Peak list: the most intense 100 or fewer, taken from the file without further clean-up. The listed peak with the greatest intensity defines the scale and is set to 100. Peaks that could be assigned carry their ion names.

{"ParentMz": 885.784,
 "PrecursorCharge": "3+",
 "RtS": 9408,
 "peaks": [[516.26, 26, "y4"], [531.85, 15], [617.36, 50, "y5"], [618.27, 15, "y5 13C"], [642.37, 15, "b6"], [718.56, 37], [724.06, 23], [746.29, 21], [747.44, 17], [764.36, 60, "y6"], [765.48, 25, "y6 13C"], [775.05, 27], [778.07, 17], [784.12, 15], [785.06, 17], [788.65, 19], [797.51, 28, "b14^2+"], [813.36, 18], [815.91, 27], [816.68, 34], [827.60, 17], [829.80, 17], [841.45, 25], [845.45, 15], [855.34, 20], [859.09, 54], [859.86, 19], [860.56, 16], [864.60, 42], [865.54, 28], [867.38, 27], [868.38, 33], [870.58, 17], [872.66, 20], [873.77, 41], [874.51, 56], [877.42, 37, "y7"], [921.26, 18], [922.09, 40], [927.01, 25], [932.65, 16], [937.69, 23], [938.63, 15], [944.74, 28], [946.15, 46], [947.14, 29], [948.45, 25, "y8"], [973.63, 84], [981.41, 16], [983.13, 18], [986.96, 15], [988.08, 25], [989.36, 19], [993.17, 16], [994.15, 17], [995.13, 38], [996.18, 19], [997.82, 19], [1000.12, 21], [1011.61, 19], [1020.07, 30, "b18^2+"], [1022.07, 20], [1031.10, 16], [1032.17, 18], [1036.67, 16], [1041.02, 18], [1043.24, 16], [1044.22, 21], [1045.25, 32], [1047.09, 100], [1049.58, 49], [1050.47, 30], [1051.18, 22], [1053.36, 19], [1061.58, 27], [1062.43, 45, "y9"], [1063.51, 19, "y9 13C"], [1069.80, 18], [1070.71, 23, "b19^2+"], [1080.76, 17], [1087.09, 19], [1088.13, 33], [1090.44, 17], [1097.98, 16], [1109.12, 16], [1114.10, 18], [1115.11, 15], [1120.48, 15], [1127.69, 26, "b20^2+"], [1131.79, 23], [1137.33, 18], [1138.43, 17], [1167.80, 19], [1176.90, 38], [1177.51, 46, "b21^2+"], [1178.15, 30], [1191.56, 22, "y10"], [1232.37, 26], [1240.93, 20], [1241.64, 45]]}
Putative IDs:
* KDIDGLFNYALTLENAIM[Oxidation]TNVQR [confident]
Molecular formula: C116H187N31O38S; Monoisotopic mass: 2654.3374 Da; Neutral mass: 2654.330 Da; Order not fixed by the main ion series: K1-L6, F7-L13, Q22-R23

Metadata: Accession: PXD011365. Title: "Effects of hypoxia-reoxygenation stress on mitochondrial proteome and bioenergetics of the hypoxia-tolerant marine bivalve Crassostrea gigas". The specimen is from Magallana gigas. Digestion of the proteins employed trypsin. The fragments were produced by CID. Expect fragment mass errors of up to 0.5 m/z.